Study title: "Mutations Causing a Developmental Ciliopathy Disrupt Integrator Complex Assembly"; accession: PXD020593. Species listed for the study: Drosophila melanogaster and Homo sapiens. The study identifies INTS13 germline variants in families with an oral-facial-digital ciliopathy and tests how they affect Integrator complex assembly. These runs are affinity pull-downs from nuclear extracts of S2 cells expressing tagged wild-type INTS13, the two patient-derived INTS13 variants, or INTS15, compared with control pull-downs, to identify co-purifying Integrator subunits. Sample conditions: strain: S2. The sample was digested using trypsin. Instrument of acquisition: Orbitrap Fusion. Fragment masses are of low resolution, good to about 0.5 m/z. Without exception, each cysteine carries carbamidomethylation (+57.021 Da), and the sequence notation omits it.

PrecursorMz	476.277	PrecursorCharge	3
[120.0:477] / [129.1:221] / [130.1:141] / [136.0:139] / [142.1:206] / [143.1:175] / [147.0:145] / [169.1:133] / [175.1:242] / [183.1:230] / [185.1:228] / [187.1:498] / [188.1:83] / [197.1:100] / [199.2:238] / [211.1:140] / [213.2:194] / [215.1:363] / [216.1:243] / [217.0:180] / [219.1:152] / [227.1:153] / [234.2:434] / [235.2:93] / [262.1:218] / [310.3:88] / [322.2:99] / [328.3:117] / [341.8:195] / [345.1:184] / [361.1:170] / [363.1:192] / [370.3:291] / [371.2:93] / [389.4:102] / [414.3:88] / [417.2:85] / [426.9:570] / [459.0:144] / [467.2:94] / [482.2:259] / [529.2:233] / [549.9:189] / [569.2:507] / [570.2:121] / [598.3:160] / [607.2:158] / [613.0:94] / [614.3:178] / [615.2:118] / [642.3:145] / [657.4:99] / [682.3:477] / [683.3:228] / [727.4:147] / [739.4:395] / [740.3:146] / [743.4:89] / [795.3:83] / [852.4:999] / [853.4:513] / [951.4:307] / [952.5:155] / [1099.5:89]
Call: LTNFVGILSHGLR
How sure: near certain, 99%
Also possible: n/a
Modified residues: none
Elemental formula: C65H107N19O17
Monoisotopic mass: 1425.8092 Da
Intensity explained: 48%
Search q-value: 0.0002
Source protein: Poly [ADP-ribose] polymerase (Parp, P35875)
Protein positions: 848-860
Measured neutral mass: 1425.809 Da
Order taken from the database: G11-L12
Assigned peaks:
175.1	y1
345.1	y3
482.2	y4
569.2	y5
682.3	y6
341.8	y6 2+
795.3	y7
852.4	y8
426.9	y8 2+
951.4	y9
549.9	y10 2+
607.2	y11 2+
657.4	y12 2+
215.1	b2
197.1	b2-H2O
187.1	a2
120.0	immonium F
683.3	y6 isotope
853.4	y8 isotope
952.5	y9 isotope